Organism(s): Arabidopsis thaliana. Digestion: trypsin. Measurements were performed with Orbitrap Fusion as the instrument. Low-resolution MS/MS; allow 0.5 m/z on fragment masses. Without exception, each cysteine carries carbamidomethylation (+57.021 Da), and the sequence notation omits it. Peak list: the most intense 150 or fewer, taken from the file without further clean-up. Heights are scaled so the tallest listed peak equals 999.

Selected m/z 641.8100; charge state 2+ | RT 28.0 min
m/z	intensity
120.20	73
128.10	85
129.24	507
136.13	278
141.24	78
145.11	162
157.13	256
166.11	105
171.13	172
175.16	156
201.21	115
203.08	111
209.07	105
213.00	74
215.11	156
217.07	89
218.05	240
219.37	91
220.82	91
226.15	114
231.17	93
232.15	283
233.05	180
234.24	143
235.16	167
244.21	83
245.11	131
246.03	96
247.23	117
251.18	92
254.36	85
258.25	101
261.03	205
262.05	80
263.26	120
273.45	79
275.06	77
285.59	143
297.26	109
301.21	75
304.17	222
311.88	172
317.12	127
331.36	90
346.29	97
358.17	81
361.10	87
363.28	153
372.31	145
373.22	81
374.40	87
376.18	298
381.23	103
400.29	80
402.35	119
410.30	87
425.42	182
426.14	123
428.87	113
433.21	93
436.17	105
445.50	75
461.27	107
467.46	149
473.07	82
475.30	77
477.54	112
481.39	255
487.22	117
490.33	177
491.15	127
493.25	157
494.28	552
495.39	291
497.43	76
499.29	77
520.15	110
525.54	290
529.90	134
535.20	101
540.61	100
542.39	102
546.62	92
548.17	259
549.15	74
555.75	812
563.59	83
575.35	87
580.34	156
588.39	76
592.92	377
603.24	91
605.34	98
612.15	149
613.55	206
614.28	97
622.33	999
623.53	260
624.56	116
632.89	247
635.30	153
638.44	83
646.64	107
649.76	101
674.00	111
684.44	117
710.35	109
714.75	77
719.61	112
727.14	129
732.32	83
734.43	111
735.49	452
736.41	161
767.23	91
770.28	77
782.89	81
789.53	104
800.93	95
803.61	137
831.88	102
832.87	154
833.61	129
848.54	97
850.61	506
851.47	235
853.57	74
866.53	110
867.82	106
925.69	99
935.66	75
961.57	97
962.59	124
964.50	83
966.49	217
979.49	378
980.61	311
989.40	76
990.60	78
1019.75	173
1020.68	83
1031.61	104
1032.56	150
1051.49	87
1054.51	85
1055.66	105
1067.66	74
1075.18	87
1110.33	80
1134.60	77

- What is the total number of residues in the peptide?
  Its length is 11 residues.

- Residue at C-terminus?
  The residue is arginine (R).

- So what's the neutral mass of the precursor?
  1281.605 Da, i.e. (m/z − 1.00728) × 2.

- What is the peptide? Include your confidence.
  GDMEDIKYVGR
Assignment confidence: firm
Not ruled out: none

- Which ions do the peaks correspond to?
  136.13: immonium Y
145.11: a2
157.13: y1-H2O
175.16: y1
215.11: y2-NH3
232.15: y2
304.17: b3
433.21: b4
494.28: y4
548.17: b5
549.15: b5+i
555.75: y9^2
622.33: y5
623.53: y5+i
632.89: p-H2O^2
735.49: y6
736.41: y6+i
850.61: y7
851.47: y7+i
961.57: y8-H2O
979.49: y8
1051.49: b9

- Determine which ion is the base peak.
  It is y5 at m/z 622.33: the last 5 residues (KYVGR), charge 1+.

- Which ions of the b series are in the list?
  b3, b4, b5 and b9.

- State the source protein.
  2-oxoglutarate dehydrogenase, mitochondrial (At3g55410, F4IWV2), residues 975 to 985 (shared; other genes: 2).